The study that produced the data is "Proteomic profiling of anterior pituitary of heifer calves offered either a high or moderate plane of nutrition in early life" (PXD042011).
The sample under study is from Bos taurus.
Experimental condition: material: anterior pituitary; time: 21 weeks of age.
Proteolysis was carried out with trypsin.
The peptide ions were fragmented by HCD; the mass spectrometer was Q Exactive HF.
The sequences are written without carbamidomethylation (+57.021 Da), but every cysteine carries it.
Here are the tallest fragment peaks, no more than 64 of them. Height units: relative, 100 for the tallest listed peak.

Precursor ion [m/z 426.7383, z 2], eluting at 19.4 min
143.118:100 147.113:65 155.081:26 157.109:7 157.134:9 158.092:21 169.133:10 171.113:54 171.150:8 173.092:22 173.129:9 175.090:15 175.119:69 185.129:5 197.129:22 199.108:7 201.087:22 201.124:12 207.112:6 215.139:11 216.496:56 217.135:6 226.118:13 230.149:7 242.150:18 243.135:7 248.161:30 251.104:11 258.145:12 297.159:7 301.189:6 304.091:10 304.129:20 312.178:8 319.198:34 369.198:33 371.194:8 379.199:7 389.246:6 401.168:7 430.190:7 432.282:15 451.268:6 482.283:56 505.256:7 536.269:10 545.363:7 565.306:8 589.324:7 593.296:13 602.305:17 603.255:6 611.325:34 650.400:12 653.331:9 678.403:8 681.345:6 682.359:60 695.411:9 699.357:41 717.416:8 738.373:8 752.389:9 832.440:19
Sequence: VAALEGHR
Assignment confidence: moderate, 80%
Other possibilities: VAAELGHR - very low, 15%
Two adjacent residues could be the other way round.
What each peak is under the best match:
m/z 175.119: y1
m/z 312.178: y2
m/z 369.198: y3
m/z 611.325: y5
m/z 682.359: y6
m/z 171.113: b2
m/z 242.150: b3
m/z 157.109: y1-H2O
m/z 158.092: y1-NH3
m/z 297.159: y5-H2O^2
m/z 143.118: a2
m/z 371.194: internal ALEG
Probably co-isolated: MADKDGDLIATK (3+, m/z 426.55): y1 147.113, y2 248.161, y3 319.198, y4 432.282, y5 545.363, y7 717.416, y8 832.440